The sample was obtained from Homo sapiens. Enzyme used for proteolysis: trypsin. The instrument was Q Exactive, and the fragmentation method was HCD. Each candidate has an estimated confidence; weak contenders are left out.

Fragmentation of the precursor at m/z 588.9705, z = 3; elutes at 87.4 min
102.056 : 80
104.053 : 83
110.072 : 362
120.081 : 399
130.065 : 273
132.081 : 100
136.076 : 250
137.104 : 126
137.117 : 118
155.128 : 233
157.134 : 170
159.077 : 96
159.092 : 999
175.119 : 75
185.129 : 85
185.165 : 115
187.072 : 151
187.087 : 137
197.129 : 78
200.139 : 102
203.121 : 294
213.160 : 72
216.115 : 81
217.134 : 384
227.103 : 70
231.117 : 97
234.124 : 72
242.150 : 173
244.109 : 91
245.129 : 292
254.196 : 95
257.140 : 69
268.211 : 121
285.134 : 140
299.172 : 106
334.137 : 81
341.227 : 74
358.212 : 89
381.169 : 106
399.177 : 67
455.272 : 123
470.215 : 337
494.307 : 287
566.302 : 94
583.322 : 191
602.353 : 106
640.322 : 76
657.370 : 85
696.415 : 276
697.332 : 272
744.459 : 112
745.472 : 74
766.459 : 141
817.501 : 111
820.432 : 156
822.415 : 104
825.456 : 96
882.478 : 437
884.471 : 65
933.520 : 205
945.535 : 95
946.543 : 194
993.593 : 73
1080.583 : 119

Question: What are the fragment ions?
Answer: 155.128 is y1+; 254.196 is y2+; 341.227 is y3+; 455.272 is y4+; 583.322 is y5+; 696.415 is y6+; 825.456 is y7+; 882.478 is y8+; 285.134 is b2+; 399.177 is b3+; 470.215 is b4+; 640.322 is b6+; 137.117 is y1-H2O+; 566.302 is y5-NH3+; 381.169 is b3-H2O+; 257.140 is a2+; 157.134 is int. AL-CO; 159.077 is int. GE-CO; 185.129 is int. AL; 187.072 is int. GE; 216.115 is int. GW-CO; 242.150 is int. LQ; 244.109 is int. GW; 299.172 is int. NAL; 102.056 is immonium E; 110.072 is immonium H; 120.081 is immonium F; 159.092 is immonium W

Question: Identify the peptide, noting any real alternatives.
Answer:
1. HFNALGGWGELQNSVK(+8) (high, 99%)

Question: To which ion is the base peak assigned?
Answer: Peak m/z 159.092 -> immonium W: the immonium ion of tryptophan.

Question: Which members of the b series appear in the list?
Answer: b2, b3, b4 and b6.

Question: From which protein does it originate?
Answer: Leukotriene A-4 hydrolase (LTA4H, P09960), residues 340 to 355.